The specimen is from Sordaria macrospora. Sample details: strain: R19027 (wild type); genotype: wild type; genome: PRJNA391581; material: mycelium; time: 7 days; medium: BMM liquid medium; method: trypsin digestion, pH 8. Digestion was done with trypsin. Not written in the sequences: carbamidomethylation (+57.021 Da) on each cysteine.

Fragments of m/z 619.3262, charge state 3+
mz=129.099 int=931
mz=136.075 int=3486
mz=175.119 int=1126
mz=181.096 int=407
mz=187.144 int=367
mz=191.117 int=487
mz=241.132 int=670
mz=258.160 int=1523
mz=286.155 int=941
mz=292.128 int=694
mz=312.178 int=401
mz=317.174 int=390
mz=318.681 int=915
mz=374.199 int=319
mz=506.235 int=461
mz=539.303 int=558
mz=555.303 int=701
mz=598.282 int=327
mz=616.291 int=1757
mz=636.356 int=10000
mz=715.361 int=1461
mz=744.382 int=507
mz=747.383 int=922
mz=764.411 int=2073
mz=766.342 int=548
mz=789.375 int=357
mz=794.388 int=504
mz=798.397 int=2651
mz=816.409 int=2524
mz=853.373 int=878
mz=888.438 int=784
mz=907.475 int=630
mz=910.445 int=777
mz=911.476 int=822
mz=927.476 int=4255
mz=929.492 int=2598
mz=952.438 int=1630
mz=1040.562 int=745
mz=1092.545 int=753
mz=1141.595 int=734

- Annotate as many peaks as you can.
  y1 = 175.119; y2 = 312.178; y4 = 539.303; y5 = 636.356; y5(2+) = 318.681; y6 = 764.411; y7 = 927.476; y8 = 1040.562; y9 = 1141.595; b6 = 616.291; b7 = 715.361; b8 = 816.409; b9 = 929.492; b10 = 1092.545; y6-NH3 = 747.383; y6-NH3(2+) = 374.199; y7-NH3 = 910.445; b6-H2O = 598.282; b8-H2O = 798.397; b9-H2O = 911.476; internal YQ = 292.128; Imm-Y = 136.075

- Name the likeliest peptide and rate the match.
  KDGESVVTIYQPNLHR - high, 99%

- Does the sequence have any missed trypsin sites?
  The enzyme failed to cut after K1, giving a count of 1.

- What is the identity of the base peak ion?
  m/z 636.356 = y5; the last 5 residues (PNLHR), charge 1+.

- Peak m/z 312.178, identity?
  That peak, m/z 312.178, is y2: the last 2 residues (HR), charge 1+.

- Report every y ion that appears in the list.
  y1, y2, y4, y5, y6, y7, y8 and y9.